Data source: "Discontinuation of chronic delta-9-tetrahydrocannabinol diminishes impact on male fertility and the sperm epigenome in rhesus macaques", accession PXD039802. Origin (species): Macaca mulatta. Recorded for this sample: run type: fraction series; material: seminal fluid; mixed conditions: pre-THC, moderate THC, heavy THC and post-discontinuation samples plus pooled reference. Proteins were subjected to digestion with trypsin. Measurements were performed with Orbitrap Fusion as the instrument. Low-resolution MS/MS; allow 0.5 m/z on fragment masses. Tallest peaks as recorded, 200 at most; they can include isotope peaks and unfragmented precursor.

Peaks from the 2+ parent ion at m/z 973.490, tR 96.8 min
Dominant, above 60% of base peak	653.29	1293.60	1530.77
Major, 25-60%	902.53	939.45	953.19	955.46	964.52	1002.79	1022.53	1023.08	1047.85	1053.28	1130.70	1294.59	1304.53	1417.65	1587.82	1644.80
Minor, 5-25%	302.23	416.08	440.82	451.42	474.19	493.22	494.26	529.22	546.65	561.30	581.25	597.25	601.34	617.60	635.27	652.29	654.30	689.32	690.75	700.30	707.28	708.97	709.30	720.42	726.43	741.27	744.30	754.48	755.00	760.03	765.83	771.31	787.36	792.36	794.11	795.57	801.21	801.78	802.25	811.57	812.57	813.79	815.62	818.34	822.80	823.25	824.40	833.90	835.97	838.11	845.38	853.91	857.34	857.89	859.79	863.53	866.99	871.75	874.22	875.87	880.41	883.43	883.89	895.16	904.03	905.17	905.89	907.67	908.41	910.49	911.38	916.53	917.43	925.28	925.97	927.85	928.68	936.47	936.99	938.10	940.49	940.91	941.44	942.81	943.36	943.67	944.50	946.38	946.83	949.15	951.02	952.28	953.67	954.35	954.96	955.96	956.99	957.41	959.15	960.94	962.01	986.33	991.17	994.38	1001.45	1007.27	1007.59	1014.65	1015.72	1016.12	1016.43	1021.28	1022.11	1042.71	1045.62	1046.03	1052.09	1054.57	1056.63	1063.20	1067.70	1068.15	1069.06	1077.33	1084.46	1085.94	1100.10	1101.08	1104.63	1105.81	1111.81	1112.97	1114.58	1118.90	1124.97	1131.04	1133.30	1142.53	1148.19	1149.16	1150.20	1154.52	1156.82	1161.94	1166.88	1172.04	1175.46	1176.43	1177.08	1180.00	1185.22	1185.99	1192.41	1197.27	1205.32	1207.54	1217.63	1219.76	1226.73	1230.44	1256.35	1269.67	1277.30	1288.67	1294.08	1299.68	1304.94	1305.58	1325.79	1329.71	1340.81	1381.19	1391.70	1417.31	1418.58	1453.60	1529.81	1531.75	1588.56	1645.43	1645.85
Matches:
* (tmtpro)-STC(cam)PPC(cam)PAELLGGPSV - 99%
Modifications: a TMTpro tag on the N-terminus, carbamidomethylation on C3 and carbamidomethylation on C6
Formula: C77[13C]7H137N19[15N]2O27S2
Explained intensity: 24%
Cleavages seen: 10 of 15
Measured neutral mass: 1944.965 Da
Order not fixed by the main ion series: S1-T2, P4-C6, P14-V16
Ions assigned:
ion	m/z
y3	302.23
y5	416.08
b2	493.22
y6	529.22
b3-H2O	635.27
b3	653.29
b3 iso1	654.30
y8	771.31
y9-H2O	824.40
y10	939.45
parent-H2O 2+	964.52
b6	1007.59
b7	1104.63
b7 iso1	1105.81
b8	1175.46
y13	1293.60
b9	1304.53
b10	1417.65
b10 iso1	1418.58
y14	1453.60
b11	1530.77
b11 iso1	1531.75
b12	1587.82
b13	1644.80